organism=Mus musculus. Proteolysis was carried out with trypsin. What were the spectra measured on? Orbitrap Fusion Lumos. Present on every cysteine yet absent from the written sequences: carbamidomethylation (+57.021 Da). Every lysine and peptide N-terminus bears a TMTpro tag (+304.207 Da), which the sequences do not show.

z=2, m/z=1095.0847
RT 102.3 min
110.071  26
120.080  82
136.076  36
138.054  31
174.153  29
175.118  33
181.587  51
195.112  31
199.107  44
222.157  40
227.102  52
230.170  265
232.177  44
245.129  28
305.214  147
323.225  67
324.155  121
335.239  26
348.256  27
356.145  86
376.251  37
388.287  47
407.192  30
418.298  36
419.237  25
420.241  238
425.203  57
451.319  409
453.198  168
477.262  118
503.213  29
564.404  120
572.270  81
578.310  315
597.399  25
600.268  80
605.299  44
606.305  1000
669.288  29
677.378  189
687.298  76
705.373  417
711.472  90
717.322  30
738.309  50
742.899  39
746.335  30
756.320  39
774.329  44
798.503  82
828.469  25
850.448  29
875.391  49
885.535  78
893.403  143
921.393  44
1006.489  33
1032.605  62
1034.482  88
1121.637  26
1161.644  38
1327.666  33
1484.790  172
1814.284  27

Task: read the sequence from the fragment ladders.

At charge 2+, a precursor m/z of 1095.0847 gives a neutral mass of 2188.155 Da.

y series read C-terminus first; origin at water plus a proton (19.018):
y1 451.319: +432.301 = K(+304.21)
y2 564.404: +113.085 = L/I
y3 711.472: +147.068 = F
y4 798.503: +87.031 = S
y5 885.535: +87.032 = S
y6 1032.605: +147.070 = F
y7 1161.644: +129.039 = E
y? 1484.790: +323.146 = a gap that could be H + W
MH+ minus the last y ion: 704.37 = residues left unassigned

b series read N-terminus first; origin at a proton (1.007):
b1 420.241: +419.234 = D with the terminal +304.21
b2 477.262: +57.021 = G
b3 606.305: +129.043 = E
b4 705.373: +99.068 = V

Result: DGEV[gap 323.146]EFSSFLK, incomplete where a mass is shown. Leu and Ile weigh the same, so both are written L.

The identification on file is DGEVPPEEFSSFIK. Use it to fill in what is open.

323.146: PPE, 323.148 by calculation
Its calculated mass is 2188.155 Da, and the precursor gives 2188.155.

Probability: 0.99
Peaks accounted for: immonium F = 120.08 | int. PP = 195.11 | int. PE-CO = 199.11 | int. PE = 227.10 | tag ion = 305.21 | int. PPE = 324.16 | int. PEE = 356.15 | b_1 = 420.24 | y_1 = 451.32 | int. PPEE = 453.20 | b_2 = 477.26 | int. PEEF = 503.21 | y_2 = 564.40 | a_3 = 578.31 | int. PPEEF = 600.27 | b_3 = 606.31 | a_4 = 677.38 | int. PPEEFS = 687.30 | b_4 = 705.37 | y_3 = 711.47 | y_10 2+ = 742.90 | y_4 = 798.50 | y_5 = 885.54 | y_6 = 1032.61 | y_7 = 1161.64 | y_10 = 1484.79